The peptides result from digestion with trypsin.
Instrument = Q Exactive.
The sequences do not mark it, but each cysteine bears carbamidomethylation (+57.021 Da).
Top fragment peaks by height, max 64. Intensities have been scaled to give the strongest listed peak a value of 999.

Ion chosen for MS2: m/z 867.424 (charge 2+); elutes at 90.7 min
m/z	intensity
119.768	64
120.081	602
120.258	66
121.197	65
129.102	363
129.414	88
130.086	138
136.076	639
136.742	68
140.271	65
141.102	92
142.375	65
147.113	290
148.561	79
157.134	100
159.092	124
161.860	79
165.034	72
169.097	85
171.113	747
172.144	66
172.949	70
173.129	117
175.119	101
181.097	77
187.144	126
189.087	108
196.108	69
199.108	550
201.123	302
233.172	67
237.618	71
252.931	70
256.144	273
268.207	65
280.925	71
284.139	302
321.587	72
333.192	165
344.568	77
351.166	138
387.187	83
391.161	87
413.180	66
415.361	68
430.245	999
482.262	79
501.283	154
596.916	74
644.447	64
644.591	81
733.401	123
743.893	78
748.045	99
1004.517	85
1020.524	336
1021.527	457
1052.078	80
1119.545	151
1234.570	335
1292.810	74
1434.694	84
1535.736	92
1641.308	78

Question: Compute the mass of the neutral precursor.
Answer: That works out to 1732.833 Da: (m/z − 1.00728) × 2.

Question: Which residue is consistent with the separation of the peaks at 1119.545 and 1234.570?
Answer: The difference is 115.025, which corresponds to aspartate (D), residue mass 115.027.

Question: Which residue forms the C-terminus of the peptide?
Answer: The residue is lysine (K).

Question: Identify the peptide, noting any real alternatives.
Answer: TPTSLDDIENFAPWK
Estimated confidence: confident
Next best: n/a

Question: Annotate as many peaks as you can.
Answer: 120.081 -> immonium F, 129.102 -> y1-H2O+, 130.086 -> y1-NH3+, 141.102 -> internal AP-CO, 147.113 -> y1+, 159.092 -> immonium W, 169.097 -> internal AP, 171.113 -> a2+, 173.129 -> internal SL-CO, 181.097 -> b2-H2O+, 189.087 -> internal TS, 199.108 -> b2+, 201.123 -> internal SL, 256.144 -> internal PW-CO, 284.139 -> internal PW, 333.192 -> y2+, 387.187 -> b4+, 391.161 -> internal ENF, 430.245 -> y3+, 482.262 -> b5-H2O+, 501.283 -> y4+, 1004.517 -> y8+, 1119.545 -> y9+, 1234.570 -> y10+, 1434.694 -> y12+, 1535.736 -> y13+

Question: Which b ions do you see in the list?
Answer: b2 and b4.